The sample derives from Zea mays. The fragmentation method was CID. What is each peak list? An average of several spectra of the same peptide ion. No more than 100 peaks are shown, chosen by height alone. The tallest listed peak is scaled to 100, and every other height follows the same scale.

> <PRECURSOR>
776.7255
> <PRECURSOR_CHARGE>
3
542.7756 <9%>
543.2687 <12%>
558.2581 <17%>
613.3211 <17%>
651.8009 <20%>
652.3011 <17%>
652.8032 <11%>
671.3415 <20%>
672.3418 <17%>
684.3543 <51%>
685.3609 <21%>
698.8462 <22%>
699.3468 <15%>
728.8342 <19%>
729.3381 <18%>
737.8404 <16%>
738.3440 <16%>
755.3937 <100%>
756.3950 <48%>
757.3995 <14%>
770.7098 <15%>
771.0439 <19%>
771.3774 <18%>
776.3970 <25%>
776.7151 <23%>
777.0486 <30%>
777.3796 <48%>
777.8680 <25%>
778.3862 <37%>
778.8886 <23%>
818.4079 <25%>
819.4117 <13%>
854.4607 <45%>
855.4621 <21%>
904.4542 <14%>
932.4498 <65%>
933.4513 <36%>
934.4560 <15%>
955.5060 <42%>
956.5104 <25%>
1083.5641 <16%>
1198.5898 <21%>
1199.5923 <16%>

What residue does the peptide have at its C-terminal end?
The residue is lysine (K).

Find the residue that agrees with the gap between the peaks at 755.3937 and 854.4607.
Gap of 99.0670 observed, consistent with residue mass 99.0684 for valine (V).

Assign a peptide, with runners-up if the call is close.
1) ASYVHLFNPTN[Deamidated]GATVAAEVTHK, very strong

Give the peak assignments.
{"613.3211": "y5+", "684.3543": "y6+", "755.3937": "y7+", "854.4607": "y8+", "955.5060": "y9+", "1083.5641": "y11+", "1198.5898": "y12+", "698.8462": "y14++", "558.2581": "b5+", "671.3415": "b6+", "818.4079": "b7+", "932.4498": "b8+", "651.8009": "b12++", "737.8404": "b14++", "728.8342": "b14-H2O++", "904.4542": "a8+", "770.7098": "precursor-H2O+++", "776.7151": "precursor+++", "652.3011": "b12++ isotope", "652.8032": "b12++ 2nd isotope", "672.3418": "b6+ isotope", "685.3609": "y6+ isotope", "699.3468": "y14++ isotope", "729.3381": "b14-H2O++ isotope", "738.3440": "b14++ isotope", "756.3950": "y7+ isotope", "757.3995": "y7+ 2nd isotope", "771.0439": "precursor-H2O+++ isotope", "771.3774": "precursor-H2O+++ 2nd isotope", "777.0486": "precursor+++ isotope", "777.3796": "precursor+++ 2nd isotope", "819.4117": "b7+ isotope", "855.4621": "y8+ isotope", "933.4513": "b8+ isotope", "934.4560": "b8+ 2nd isotope", "956.5104": "y9+ isotope", "1199.5923": "y12+ isotope"}

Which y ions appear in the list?
y5, y6, y7, y8, y9, y11, y12 and y14.

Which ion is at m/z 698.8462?
Ion y14++ is the peak at m/z 698.8462: the last 14 residues (PTNGATVAAEVTHK), charge 2+.

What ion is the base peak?
The peak at m/z 755.3937 belongs to y7+, i.e. the last 7 residues (AAEVTHK), charge 1+.